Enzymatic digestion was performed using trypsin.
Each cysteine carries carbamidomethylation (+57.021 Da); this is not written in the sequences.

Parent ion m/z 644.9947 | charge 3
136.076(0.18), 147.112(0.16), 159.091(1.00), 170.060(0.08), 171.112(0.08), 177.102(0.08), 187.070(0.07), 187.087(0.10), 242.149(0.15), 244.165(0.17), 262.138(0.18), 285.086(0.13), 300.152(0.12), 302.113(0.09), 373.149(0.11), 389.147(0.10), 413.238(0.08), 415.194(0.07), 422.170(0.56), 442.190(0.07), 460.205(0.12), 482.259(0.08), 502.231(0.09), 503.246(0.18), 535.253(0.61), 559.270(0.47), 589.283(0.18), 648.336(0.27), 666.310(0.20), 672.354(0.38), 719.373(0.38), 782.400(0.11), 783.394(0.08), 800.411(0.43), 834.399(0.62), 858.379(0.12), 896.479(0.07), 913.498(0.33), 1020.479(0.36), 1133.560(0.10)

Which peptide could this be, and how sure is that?
1) KSEDVIQLWDAILCDK (99%)

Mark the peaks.
ion	m/z
y1	147.112
immonium W	159.091
internal-DA	187.070
internal-IQ	242.149
y2	262.138
internal-DAI	300.152
internal-WD	302.113
internal-WDA	373.149
internal-LCD	389.147
internal-DAIL	413.238
internal-LWD	415.194
y3	422.170
b4-18	442.190
b4	460.205
y8-17^2+	502.231
y4	535.253
b5	559.270
y5	648.336
b6	672.354
y6	719.373
b7-18	782.400
b7	800.411
y7	834.399
b8	913.498
y8	1020.479
y9	1133.560

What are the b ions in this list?
b4, b5, b6, b7 and b8.

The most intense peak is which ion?
The peak at m/z 159.091 is the ion immonium W, which here means the immonium ion of tryptophan.

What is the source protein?
ER membrane protein complex subunit 2 (AaeL_AAEL011813, Q16NY9, Aedes aegypti), residues 27 to 42 (not unique: other genes encoding it, 1).

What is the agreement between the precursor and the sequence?
The calculated m/z is 644.9960, so the error is -2.1 ppm.